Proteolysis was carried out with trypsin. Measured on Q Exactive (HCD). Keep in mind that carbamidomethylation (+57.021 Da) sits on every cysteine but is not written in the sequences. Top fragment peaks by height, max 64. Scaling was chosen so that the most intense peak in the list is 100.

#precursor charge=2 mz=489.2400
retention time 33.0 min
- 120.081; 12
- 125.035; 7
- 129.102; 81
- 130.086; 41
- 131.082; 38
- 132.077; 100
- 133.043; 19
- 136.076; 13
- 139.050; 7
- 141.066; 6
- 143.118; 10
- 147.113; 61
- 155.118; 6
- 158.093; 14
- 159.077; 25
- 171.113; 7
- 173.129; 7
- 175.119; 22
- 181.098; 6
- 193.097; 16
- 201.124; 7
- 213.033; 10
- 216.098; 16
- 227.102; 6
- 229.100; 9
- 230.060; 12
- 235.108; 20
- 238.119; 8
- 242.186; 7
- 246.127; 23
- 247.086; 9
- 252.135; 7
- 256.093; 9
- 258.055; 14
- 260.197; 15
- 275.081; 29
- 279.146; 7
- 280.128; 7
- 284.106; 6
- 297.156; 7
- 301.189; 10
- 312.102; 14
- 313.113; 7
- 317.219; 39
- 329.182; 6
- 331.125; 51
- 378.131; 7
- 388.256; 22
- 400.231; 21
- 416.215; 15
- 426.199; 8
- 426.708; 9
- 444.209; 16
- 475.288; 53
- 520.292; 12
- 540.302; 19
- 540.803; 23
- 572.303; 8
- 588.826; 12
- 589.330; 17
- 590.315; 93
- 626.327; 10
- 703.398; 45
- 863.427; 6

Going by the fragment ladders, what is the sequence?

Taking the precursor at m/z 489.2400 with its charge of 2+, we get a neutral mass of 976.465 Da.

y fragments, read from the C-terminus, starting with one water and one proton (19.018):
y1 147.113: +128.095 = K
y2 260.197: +113.084 = L/I
y3 317.219: +57.022 = G
y4 388.256: +71.037 = A
y5 475.288: +87.032 = S
y6 590.315: +115.027 = D
y7 703.398: +113.083 = L/I
y8 863.427: +160.029 = C(+57.02)
The whole peptide (MH+) lies 114.05 above the last y ion, matching N

The peptide assignment is NCLDSAGIK, for which the calculated mass is 976.465 Da. Note that the steps do not separate L from I.

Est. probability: 0.99
Fragment matches:
  129.102 y1-H2O
  130.086 y1-NH3
  133.043 immonium C(cam)
  147.113 y1
  216.098 int SAG
  242.186 y2-H2O
  247.086 a2
  258.055 b2-NH3
  260.197 y2
  275.081 b2
  317.219 y3
  329.182 int SAGI
  331.125 int DSAG
  388.256 y4
  475.288 y5
  572.303 y6-H2O
  590.315 y6
  703.398 y7
  863.427 y8